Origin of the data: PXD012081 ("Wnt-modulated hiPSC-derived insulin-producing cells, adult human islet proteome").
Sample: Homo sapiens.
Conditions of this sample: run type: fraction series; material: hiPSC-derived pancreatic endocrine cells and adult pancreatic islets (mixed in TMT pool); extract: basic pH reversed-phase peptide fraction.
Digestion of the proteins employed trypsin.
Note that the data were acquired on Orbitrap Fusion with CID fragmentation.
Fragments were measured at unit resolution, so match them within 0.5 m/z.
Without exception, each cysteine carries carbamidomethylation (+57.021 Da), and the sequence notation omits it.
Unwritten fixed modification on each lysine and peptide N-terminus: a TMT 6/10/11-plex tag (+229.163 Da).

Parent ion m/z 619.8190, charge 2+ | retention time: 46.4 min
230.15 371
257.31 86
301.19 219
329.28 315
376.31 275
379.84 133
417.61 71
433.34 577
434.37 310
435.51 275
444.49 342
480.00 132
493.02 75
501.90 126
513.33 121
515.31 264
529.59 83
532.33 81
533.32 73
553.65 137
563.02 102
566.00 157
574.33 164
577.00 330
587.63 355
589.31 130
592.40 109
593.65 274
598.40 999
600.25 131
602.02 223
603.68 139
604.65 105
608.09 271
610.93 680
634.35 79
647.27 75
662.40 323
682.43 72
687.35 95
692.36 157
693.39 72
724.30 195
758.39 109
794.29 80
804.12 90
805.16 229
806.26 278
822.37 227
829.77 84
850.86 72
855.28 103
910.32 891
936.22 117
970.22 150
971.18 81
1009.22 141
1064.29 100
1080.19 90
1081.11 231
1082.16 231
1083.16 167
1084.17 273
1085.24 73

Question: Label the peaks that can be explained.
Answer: 301.19 a(1), 329.28 b(1), 515.31 b(2), 610.93 parent-18(2+), 634.35 a(3), 662.40 b(3), 724.30 y(5), 822.37 b(4), 910.32 y(6)

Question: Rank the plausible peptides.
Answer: VWFCNQR (high, 99%)

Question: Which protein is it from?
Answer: POU domain, class 4, transcription factor 1 (POU4F1, Q01851), residues 401 to 407; number of other genes with the same peptide: 2.